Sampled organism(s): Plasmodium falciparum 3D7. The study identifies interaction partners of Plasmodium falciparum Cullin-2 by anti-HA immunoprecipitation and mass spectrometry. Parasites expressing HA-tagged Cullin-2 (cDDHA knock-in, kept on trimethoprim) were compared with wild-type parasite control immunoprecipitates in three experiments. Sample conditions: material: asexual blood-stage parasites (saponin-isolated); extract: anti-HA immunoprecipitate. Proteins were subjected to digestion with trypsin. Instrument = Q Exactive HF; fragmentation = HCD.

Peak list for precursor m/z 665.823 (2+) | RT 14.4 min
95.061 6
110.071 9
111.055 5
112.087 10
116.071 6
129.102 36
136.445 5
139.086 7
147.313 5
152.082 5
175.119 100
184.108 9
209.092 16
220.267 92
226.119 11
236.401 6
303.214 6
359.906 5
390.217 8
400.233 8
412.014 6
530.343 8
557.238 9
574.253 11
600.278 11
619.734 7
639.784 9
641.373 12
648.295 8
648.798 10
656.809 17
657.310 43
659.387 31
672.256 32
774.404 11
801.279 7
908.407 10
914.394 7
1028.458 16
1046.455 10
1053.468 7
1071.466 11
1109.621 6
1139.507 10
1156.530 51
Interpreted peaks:
175.119 → y1 +R
303.214 → y2 +K
530.343 → y4 +IN
659.387 → y5 +E
774.404 → y6 +D
557.238 → b4
672.256 → b5 +D
914.394 → b7 +EI
1156.530 → b9 +NK
400.233 → y3-NH3
641.373 → y5-H2O
908.407 → y7-NH3
1071.466 → y8-NH3
600.278 → y9-NH3 2+
226.119 → b2-NH3
1139.507 → b9-NH3
656.809 → precursor-H2O 2+
657.310 → precursor-NH3 2+
112.087 → imm(R-NH3)
Best candidate: NKYEDEINKR plus a sodium ion in place of a proton (+21.982 Da), site not determined
Confidence: 0.85
Lower-ranked matches: something else (0.15)
Observed mass: 1329.631 Da